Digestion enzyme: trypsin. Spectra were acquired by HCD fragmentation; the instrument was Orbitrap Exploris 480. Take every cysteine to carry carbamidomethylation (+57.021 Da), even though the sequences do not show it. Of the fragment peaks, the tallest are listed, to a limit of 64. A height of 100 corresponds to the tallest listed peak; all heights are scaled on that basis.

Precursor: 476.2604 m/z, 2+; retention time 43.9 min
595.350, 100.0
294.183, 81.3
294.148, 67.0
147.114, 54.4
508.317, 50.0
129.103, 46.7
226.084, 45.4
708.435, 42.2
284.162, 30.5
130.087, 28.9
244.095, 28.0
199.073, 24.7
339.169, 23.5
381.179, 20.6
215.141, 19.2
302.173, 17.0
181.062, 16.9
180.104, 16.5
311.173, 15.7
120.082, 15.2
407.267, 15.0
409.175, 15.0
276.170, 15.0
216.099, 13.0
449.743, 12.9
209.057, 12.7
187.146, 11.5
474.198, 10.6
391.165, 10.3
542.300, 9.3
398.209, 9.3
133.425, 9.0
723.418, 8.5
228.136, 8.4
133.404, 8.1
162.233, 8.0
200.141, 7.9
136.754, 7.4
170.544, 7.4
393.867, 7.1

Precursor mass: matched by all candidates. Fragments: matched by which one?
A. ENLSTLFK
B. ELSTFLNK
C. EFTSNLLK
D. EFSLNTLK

(A)
Matches among the b and y ions: 7 for A, 1 for B, 1 for C and 1 for D.

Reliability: 0.99
Marked peaks: 147.114 y1 +K, 294.183 y2 +F, 407.267 y3 +L, 508.317 y4 +T, 595.350 y5 +S, 708.435 y6 +L, 244.095 b2 +EN, 129.103 y1-18, 130.087 y1-17, 226.084 b2-18, 339.169 b3-18, 216.099 a2, 187.146 int(TL-28), 200.141 int(NL-28), 215.141 int(TL), 228.136 int(NL), 284.162 int(LST-18), 302.173 int(LST), 120.082 immonium F